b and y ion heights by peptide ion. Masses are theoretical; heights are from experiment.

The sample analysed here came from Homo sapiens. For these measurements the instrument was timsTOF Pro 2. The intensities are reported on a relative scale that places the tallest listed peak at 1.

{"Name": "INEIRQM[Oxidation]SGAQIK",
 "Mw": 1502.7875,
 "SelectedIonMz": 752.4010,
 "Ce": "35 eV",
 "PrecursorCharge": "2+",
 "data": [[1244.61, 0.642, "b_11"], [1034.54, 0.695, "y_9"], [878.44, 0.895, "y_8"], [750.38, 0.726, "y_7"], [603.35, 0.674, "y_6"], [228.13, 1.000, "b_2"]]}

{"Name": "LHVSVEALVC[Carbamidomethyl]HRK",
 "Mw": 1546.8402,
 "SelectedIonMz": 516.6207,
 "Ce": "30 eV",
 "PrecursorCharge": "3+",
 "data": [[1012.54, 0.279, "y_8"], [948.55, 0.097, "b_9"], [883.49, 0.335, "y_7"], [849.48, 0.141, "b_8"], [812.46, 0.391, "y_6"], [736.40, 0.444, "b_7"], [717.89, 0.344, "y_12^2+"], [701.37, 0.247, "b_12^2+"], [699.37, 1.000, "y_5"], [665.36, 0.315, "b_6"], [649.36, 0.644, "y_11^2+"], [623.32, 0.288, "b_11^2+"], [600.30, 0.279, "y_4"], [599.82, 0.044, "y_10^2+"], [556.31, 0.427, "y_9^2+"], [536.32, 0.256, "b_5"], [506.77, 0.562, "y_8^2+"], [440.27, 0.206, "y_3"], [437.25, 0.271, "b_4"], [425.25, 0.309, "b_8^2+"], [406.73, 0.332, "y_6^2+"], [350.22, 0.391, "b_3"], [303.21, 0.256, "y_2"], [251.15, 0.194, "b_2"]]}

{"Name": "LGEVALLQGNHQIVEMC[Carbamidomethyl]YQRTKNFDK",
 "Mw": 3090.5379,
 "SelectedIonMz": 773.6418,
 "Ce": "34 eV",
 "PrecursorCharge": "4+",
 "data": [[1255.11, 0.738, "y_20^2+"], [881.51, 0.602, "b_9"], [696.43, 0.718, "b_7"], [470.26, 0.942, "b_5"], [399.22, 0.689, "b_4"], [300.16, 1.000, "b_3"]]}

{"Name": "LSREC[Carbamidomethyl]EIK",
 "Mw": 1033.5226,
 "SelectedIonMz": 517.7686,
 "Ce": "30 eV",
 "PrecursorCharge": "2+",
 "data": [[921.45, 0.492, "y_7"], [888.42, 0.722, "b_7"], [775.34, 0.675, "b_6"], [646.30, 0.992, "b_5"], [549.27, 0.714, "y_4"], [486.27, 0.707, "b_4"], [260.20, 1.000, "y_2"]]}

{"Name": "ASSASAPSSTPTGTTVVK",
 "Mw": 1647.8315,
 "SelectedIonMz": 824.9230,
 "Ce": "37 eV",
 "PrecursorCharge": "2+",
 "data": [[1332.70, 0.448, "y_14"], [1245.67, 0.747, "y_13"], [1174.63, 0.851, "y_12"], [1102.50, 0.896, "b_13"], [990.55, 1.000, "y_10"], [903.51, 0.667, "y_9"], [802.47, 0.919, "y_8"], [475.21, 0.805, "b_6"]]}

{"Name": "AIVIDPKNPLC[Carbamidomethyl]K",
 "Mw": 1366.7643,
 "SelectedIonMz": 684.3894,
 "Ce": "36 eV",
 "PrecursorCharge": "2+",
 "data": [[1183.65, 0.745, "y_10"], [1084.58, 0.667, "y_9"], [1061.64, 0.392, "b_10"], [971.50, 0.961, "y_8"], [856.47, 0.627, "y_7"], [759.42, 0.726, "y_6"], [631.32, 0.461, "y_5"], [517.28, 0.941, "y_4"], [512.31, 0.804, "b_5"], [397.28, 1.000, "b_4"], [307.14, 0.882, "y_2"]]}

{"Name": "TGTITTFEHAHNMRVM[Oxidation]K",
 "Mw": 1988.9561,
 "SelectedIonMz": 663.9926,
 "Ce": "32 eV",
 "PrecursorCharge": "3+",
 "data": [[1139.56, 0.211, "y_9"], [1002.50, 0.123, "y_8"], [944.96, 0.771, "y_16^2+"], [931.46, 0.135, "y_7"], [916.45, 0.308, "y_15^2+"], [865.93, 0.440, "y_14^2+"], [851.41, 0.126, "b_8"], [809.38, 1.000, "y_13^2+"], [794.40, 0.264, "y_6"], [758.86, 0.449, "y_12^2+"], [722.37, 0.287, "b_7"], [708.34, 0.290, "y_11^2+"], [680.36, 0.279, "y_5"], [634.80, 0.252, "y_10^2+"], [598.79, 0.314, "b_11^2+"], [575.30, 0.281, "b_6"], [570.28, 0.786, "y_9^2+"], [373.21, 0.179, "b_4"], [260.12, 0.229, "b_3"]]}

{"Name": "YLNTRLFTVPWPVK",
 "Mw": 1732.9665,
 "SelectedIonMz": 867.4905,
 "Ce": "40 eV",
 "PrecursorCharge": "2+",
 "data": [[1587.87, 0.261, "b_13"], [1391.75, 0.076, "b_11"], [1343.78, 0.669, "y_11"], [1108.61, 0.338, "b_9"], [1009.55, 0.338, "b_8"], [973.55, 0.439, "y_8"], [908.50, 0.484, "b_7"], [725.43, 0.299, "y_6"], [648.35, 0.599, "b_5"], [626.37, 0.675, "y_5"], [529.31, 0.408, "y_4"], [343.23, 1.000, "y_3"]]}